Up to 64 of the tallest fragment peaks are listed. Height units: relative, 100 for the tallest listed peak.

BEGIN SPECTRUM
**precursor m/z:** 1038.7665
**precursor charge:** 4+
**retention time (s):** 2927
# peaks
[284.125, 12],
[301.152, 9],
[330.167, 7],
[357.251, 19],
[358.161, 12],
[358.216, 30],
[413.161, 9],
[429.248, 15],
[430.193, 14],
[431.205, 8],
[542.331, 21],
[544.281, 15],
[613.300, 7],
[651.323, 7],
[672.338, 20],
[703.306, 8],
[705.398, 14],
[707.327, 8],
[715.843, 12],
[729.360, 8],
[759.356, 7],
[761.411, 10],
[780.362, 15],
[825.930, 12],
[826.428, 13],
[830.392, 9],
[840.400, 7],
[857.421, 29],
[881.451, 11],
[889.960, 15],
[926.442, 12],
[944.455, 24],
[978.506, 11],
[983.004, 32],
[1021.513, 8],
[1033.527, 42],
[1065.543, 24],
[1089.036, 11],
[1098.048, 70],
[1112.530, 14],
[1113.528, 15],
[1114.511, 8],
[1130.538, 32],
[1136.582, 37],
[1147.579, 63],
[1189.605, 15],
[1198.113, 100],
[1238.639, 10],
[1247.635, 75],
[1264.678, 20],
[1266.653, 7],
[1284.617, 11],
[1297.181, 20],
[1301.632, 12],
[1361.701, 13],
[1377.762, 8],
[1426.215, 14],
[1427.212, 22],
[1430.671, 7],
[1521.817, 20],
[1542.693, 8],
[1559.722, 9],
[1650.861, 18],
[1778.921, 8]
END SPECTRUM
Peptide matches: no confident match
Measured neutral mass: 4151.037 Da

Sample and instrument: The sample was sourced from Homo sapiens. The sample: material: cell lysate GST pull-down; extract: GST affinity purification, tryptic peptides. Protease: trypsin. The mass spectrometer used was Q Exactive, with HCD as the fragmentation method.